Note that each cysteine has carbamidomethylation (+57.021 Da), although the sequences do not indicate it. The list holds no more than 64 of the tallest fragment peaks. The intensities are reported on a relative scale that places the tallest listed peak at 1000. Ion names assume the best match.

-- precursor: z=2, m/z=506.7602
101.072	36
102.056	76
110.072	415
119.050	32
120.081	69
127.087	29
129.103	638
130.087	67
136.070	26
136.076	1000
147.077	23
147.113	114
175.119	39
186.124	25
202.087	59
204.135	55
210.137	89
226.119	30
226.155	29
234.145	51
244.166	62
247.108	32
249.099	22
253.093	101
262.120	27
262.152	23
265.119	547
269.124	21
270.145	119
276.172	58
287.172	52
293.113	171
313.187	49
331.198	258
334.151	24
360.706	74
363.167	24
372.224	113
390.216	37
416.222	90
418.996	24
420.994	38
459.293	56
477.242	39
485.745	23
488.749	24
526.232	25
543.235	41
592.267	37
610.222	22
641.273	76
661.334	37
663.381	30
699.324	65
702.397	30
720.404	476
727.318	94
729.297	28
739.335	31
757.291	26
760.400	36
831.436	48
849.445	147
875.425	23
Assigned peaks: {"y1": 147.113, "y2": 234.145, "y3": 331.198, "y4": 459.293, "y6": 663.381, "y7": 720.404, "y7 2+": 360.706, "y8": 849.445, "b2": 293.113, "y1-H2O": 129.103, "y1-NH3": 130.087, "y3-H2O": 313.187, "y7-H2O": 702.397, "y8-H2O": 831.436, "y8-H2O 2+": 416.222, "a2": 265.119, "internal KP": 226.155, "internal GGF": 262.120, "internal FK": 276.172, "internal GGFK": 390.216, "E immonium": 102.056, "F immonium": 120.081, "Y immonium": 136.076}
Assignment: YEGGFKPSK 0.99
Mods: none
Molecular formula: C47H69N11O14
Error: +3.3 ppm
Intensity explained: 66%
Bonds covered: 7 of 8
Precursor neutral mass: 1011.506 Da
Residues the ladder does not order: G4-F5

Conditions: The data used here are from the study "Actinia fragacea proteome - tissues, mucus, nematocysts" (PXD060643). The sample under study is from Actinia fragacea. Conditions of this sample: extract: SDT buffer protein extract, trypsin digest. The peptides result from digestion with trypsin. Run on Q Exactive HF, fragmented with HCD.